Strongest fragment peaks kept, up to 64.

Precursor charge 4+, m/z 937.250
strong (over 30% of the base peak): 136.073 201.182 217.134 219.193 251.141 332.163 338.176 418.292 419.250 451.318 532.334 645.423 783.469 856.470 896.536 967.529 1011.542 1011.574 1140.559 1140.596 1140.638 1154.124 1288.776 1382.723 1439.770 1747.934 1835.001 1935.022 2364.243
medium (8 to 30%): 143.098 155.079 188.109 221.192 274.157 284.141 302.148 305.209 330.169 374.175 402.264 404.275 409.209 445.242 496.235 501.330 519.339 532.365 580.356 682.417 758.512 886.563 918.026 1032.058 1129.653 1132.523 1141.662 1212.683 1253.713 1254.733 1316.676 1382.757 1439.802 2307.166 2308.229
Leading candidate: [+304.2054]-LTYTLDEIEGPFEVSSDGTVK[+304.2054]FEEK[+304.2054]
Reliability: very high
Modified residues: an iTRAQ 8-plex tag on the N-terminus, an iTRAQ 8-plex tag on K21 and an iTRAQ 8-plex tag on K25
Share of listed intensity explained: 42%
Bonds covered: 18 of 24
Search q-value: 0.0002
Observed mass: 3744.971 Da
Stretches of unproven order: P11-F12, S16-V20, F22-E23
Assignments: b7 1140.596 | b1 418.292 | y11 1835.001 | y1 451.318 | y16 2364.243 | b6 1011.574 | b9 1382.723 | y5 1288.776 | b4 783.469 | b5 896.536 | y4 856.470 | Y immonium 136.073 | b10 1439.770 | y10 1747.934 | y15++ 1154.124 | y12++ 967.529 | b3 682.417 | b2 519.339 | y2 580.356 | b2-H2O 501.330 | internal-GP 155.079 | y13++ 1032.058 | b8 1253.713 | internal-GPF 302.148

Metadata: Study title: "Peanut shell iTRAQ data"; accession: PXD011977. The sample originates from Arachis hypogaea. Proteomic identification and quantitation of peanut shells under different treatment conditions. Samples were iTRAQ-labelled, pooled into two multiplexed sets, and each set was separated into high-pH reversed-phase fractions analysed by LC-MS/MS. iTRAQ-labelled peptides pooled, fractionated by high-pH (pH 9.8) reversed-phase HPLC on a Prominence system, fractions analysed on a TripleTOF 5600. Recorded for this sample: run type: fraction series; material: shell; extract: high-pH reversed-phase peptide fraction; itraq channels: mixed treatment conditions. The peptides come from proteins digested with trypsin. Measurements were performed with TripleTOF 5600 as the instrument.